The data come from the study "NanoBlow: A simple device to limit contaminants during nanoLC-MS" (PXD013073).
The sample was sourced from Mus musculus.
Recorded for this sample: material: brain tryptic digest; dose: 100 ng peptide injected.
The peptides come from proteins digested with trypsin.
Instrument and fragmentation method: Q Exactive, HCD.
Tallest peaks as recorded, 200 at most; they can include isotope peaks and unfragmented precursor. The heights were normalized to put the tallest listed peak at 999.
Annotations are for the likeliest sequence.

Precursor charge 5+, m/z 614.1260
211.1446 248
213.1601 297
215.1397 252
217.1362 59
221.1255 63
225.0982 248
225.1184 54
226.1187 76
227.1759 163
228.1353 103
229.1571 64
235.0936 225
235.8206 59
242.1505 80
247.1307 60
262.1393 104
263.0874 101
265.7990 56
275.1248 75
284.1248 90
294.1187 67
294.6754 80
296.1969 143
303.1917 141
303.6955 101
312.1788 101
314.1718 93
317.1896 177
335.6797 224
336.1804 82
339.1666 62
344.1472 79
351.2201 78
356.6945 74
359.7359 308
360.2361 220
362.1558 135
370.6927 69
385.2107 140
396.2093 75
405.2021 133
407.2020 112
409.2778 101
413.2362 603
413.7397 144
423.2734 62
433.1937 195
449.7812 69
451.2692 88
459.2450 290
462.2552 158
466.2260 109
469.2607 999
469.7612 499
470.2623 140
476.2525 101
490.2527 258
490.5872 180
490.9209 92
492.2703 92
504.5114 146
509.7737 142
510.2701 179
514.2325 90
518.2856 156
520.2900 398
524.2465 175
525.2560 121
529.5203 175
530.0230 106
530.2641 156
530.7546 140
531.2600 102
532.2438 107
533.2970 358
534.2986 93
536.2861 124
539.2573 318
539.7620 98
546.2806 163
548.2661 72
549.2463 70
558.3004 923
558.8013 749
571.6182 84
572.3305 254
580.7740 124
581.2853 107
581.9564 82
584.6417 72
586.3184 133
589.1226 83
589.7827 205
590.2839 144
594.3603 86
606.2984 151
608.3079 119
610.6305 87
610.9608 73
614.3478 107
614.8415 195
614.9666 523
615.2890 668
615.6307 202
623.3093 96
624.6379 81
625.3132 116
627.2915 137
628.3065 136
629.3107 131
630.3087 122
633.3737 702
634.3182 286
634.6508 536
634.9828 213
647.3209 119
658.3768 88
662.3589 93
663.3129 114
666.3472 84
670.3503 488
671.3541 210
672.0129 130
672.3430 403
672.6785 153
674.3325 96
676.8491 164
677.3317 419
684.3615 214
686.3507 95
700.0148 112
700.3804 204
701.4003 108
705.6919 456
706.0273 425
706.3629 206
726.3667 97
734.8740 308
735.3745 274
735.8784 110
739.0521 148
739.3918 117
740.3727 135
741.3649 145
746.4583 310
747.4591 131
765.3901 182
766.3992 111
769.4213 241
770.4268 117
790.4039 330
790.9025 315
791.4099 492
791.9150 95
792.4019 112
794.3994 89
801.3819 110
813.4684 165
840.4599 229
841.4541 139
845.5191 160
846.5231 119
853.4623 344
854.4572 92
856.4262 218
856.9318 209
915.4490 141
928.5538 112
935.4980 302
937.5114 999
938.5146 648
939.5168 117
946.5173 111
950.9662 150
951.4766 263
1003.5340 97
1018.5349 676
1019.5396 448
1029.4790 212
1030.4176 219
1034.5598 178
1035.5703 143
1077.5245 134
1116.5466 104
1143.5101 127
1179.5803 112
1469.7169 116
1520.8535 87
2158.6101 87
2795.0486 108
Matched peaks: 262.14 y2, 462.26 y4, 533.30 y5, 670.35 y6, 335.68 y6^2, 769.42 y7, 385.21 y7^2, 840.46 y8, 937.51 y9, 469.26 y9^2, 686.35 y13^2, 734.87 y14^2, 490.25 y14^3, 915.45 y17^2, 610.63 y17^3, 950.97 y18^2, 634.32 y18^3, 672.01 y19^3, 705.69 y20^3, 227.18 b2, 627.29 b5, 740.37 b6, 370.69 b6^2, 853.46 b7, 726.37 y14-NH3^2, 794.40 y15-H2O^2, 296.20 b3-H2O, 518.29 b9-H2O^2, 284.12 int PAD, 344.15 int SHH-H2O, 362.16 int SHH, 433.19 int ASHH, 532.24 int PADFT, 336.18 y6^2 13C, 469.76 y9^2 13C, 470.26 y9^2 13C2, 490.59 y14^3 13C, 490.92 y14^3 13C2, 534.30 y5 13C, 610.96 y17^3 13C, 634.65 y18^3 13C, 634.98 y18^3 13C2, 671.35 y6 13C, 706.03 y20^3 13C, 706.36 y20^3 13C2, 735.37 y14^2 13C, 735.88 y14^2 13C2, 770.43 y7 13C, 938.51 y9 13C, 939.52 y9 13C2
Best hit: LLSH(+15.99)C(+57.02)LLVTLASHHPADFTPAVHASLDK
Probability: 0.75
Measured neutral mass: 3065.594 Da